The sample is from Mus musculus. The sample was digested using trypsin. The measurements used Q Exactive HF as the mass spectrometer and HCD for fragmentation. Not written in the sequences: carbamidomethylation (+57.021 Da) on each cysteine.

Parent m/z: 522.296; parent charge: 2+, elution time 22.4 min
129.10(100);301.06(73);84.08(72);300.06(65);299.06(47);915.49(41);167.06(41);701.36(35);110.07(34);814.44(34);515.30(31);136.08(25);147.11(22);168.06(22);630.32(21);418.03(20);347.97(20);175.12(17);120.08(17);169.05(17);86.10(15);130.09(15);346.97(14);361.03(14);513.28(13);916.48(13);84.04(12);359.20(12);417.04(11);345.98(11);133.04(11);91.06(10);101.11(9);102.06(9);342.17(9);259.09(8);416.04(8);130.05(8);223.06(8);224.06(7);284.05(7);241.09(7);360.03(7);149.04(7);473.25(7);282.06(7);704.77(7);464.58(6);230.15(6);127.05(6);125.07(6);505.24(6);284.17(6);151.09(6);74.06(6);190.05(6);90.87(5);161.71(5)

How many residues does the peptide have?
Peptide length = 10 residues.

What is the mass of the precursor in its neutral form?
M = (m/z − 1.00728) × 2 = 1042.577 Da.

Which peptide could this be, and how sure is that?
KTLADGVPSR (99%)

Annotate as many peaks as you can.
ion	m/z
Imm-K-NH3	84.08
y9	915.49
y7	701.36
y8	814.44
y5	515.30
y6	630.32
y1	175.12
Imm-L/I	86.10
p-H2O++	513.28
y3	359.20
a1	101.11
y3-NH3	342.17
b2	230.15
Imm-T	74.06